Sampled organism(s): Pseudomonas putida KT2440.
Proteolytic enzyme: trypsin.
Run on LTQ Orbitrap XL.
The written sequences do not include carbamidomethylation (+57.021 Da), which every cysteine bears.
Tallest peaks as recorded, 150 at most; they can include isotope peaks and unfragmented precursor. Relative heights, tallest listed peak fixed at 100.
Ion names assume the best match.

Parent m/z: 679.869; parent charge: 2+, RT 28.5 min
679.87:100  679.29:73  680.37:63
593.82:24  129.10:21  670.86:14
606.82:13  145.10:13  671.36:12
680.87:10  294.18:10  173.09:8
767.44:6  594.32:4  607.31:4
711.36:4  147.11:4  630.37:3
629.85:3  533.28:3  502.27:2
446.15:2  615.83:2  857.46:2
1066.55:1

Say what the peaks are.
y1 +K (147.11); y2 +F (294.18); y4 +HA (502.27); y5 +K (630.37); y6 +H (767.44); y10^2 (593.82); b2 +TA (173.09); b8 (857.46); b10^2 +HA (533.28); b11^2 +F (606.82); y1-H2O (129.10); b7-H2O (711.36); a2 (145.10); precursor-H2O^2 (670.86); precursor^2 (679.87); y10^2 isotope (594.32); b11^2 isotope (607.31); precursor-H2O^2 isotope (671.36); precursor^2 isotope (680.37)

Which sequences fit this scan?
TASGFKHKHAFK - near certain, 99%

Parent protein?
Large ribosomal subunit protein bL35 (rpmI, Q88K25), residues 17 to 28.

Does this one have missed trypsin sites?
The chain stayed uncut after K6 and K8, which makes 2.